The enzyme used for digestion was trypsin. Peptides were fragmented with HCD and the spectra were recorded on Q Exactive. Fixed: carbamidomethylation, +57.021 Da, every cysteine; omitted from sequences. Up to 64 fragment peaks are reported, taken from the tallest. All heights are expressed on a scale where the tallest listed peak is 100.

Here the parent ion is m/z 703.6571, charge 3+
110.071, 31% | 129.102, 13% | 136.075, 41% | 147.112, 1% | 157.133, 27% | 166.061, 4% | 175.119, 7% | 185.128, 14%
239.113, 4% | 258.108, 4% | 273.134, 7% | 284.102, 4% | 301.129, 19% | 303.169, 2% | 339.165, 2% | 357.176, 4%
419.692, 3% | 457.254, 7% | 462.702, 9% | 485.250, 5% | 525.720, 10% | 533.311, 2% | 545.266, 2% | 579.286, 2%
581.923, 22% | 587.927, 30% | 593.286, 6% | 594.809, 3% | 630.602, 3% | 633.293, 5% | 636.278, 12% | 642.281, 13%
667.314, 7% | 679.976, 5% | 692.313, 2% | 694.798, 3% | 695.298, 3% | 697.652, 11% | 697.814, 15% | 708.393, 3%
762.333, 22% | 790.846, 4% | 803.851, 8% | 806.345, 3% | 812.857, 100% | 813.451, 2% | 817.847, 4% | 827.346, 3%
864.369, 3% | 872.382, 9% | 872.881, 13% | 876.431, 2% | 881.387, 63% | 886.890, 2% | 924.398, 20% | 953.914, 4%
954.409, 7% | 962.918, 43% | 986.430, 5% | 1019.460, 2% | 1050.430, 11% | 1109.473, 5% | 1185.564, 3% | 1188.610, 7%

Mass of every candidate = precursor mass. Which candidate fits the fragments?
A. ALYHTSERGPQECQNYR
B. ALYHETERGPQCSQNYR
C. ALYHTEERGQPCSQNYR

It is C, ALYHTEERGQPCSQNYR.

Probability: 0.99
Peak annotations: immonium H at 110.071, immonium Y at 136.075, a(2) at 157.133, y(1) at 175.119, b(2) at 185.128, internal-HT at 239.113, internal-YH-28 at 273.134, internal-YH at 301.129, a(4) at 457.254, y(7)^2 at 462.702, b(4) at 485.250, y(14)^3 at 587.927, b(10)^2 at 593.286, y(10)^2 at 633.293, y(15)^3 at 642.281, y(5) at 667.314, y(16)^3 at 679.976, prec-18^3 at 697.652, y(11)^2 at 697.814, y(12)^2 at 762.333, y(13)-18^2 at 803.851, y(13)^2 at 812.857, y(6) at 827.346, y(14)-18^2 at 872.382, y(14)-17^2 at 872.881, y(14)^2 at 881.387, y(7) at 924.398, y(15)-18^2 at 953.914, y(15)-17^2 at 954.409, y(15)^2 at 962.918, y(16)^2 at 1019.460, y(9) at 1109.473, b(10) at 1185.564